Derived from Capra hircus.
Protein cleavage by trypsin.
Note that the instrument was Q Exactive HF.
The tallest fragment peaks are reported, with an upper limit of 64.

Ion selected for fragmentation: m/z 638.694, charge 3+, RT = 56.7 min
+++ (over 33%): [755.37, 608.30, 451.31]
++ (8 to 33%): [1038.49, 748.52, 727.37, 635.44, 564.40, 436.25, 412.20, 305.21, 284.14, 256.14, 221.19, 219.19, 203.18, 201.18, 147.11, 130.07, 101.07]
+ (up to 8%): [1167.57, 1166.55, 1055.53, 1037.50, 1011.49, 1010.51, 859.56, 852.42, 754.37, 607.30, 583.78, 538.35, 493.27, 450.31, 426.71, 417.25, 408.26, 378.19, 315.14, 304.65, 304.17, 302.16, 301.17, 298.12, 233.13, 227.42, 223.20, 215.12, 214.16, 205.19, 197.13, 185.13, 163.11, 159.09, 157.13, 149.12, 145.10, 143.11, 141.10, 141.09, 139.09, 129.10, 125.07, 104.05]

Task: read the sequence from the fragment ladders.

Taking the precursor at m/z 638.694 with its charge of 3+, we get a neutral mass of 1913.060 Da.

y ladder, starting at 19.018 for water plus a proton, read from the C-terminus:
y1 451.31: +432.29 = K(+304.21)
y2 564.40: +113.09 = L/I
y3 635.44: +71.04 = A
y4 748.52: +113.08 = L/I
Gap between the last y ion and the whole peptide (MH+): 1165.55 = unidentified residues

The b ions, taken from the N-terminus, build up from a proton (1.007):
b1 436.25: +435.24 = M with the terminal +304.21
b2 493.27: +57.02 = G
b3 608.30: +115.03 = D
b4 755.37: +147.07 = F
b5 852.42: +97.05 = P
b6 1038.49: +186.07 = W
b7 1166.55: +128.06 = Q

[+304.2054]-MGDFPWQIAIK[+304.2054] matches; calculated mass 1913.069 Da. These steps cannot tell L from I.

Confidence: secure, 99%
Annotation:
mz,ion
101.07,imm(Q)
104.05,imm(M)
157.13,internal IA-CO
159.09,imm(W)
185.13,internal IA
256.14,internal PW-CO
284.14,internal PW
315.14,internal WQ
408.26,a1
412.20,internal PWQ
436.25,b1
451.31,y1
493.27,b2
564.40,y2
608.30,b3
635.44,y3
727.37,a4
748.52,y4
755.37,b4
852.42,b5
859.56,y5-NH3
1010.51,a6
1038.49,b6
1166.55,b7